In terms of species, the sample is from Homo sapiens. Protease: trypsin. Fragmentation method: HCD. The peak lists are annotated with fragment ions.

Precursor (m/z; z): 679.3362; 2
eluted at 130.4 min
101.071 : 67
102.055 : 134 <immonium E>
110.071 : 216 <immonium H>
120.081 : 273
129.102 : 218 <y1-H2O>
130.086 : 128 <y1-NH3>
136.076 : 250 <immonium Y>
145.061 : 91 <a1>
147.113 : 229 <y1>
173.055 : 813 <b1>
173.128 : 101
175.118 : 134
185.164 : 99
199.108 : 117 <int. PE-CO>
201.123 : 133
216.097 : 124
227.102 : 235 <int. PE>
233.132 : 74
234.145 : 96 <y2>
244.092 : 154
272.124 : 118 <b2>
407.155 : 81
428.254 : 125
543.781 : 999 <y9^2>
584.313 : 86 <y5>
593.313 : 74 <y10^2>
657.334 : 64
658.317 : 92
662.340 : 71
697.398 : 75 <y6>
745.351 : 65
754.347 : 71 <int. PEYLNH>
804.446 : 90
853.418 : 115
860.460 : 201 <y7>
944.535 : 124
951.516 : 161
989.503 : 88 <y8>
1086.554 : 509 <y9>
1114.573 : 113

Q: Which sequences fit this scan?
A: (+43.01)-EVPEYLNHVSK, probability 90%

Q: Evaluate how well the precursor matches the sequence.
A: Calculated m/z 679.3410 implies an error of -7.0 ppm.

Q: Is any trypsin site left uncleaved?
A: Zero missed sites.

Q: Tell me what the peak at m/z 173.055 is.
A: What appears at m/z 173.055 is b1, namely the first residue (E), charge 1+.